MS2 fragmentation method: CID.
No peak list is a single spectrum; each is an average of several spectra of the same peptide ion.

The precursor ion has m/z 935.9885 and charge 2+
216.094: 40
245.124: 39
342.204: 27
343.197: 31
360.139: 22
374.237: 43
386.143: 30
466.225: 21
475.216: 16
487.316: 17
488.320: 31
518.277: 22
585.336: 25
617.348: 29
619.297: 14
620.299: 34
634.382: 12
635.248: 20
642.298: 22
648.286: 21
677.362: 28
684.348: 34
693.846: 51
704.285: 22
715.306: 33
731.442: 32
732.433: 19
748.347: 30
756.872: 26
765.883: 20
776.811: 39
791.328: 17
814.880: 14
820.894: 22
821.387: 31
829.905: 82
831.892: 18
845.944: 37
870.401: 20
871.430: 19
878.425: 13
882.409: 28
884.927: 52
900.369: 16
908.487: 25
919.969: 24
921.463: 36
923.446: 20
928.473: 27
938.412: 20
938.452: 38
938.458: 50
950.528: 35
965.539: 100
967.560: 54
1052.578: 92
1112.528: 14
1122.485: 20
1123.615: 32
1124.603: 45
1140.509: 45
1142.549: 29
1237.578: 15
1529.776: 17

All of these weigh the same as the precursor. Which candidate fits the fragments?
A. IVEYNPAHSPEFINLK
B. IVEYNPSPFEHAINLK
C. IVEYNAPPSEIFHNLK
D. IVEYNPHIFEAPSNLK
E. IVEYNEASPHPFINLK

E = IVEYNEASPHPFINLK. Matching b and y ions: 8 for A, 6 for B, 5 for C, 5 for D and 14 for E.

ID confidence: 0.99
Ions assigned: 342.204 b3 | 374.237 y3 | 487.316 y4 | 518.277 y9-NH3 2+ | 585.336 int PFINL | 617.348 y5-NH3 | 619.297 b5 | 634.382 y5 | 731.442 y6 | 732.433 y6 isotope | 748.347 b6 | 756.872 y13-NH3 2+ | 820.894 y14-H2O 2+ | 821.387 y14-NH3 2+ | 829.905 y14 2+ | 965.539 y8 | 1052.578 y9 | 1112.528 a10 | 1122.485 b10-H2O | 1123.615 y10 | 1140.509 b10 | 1237.578 b11 | 1529.776 y13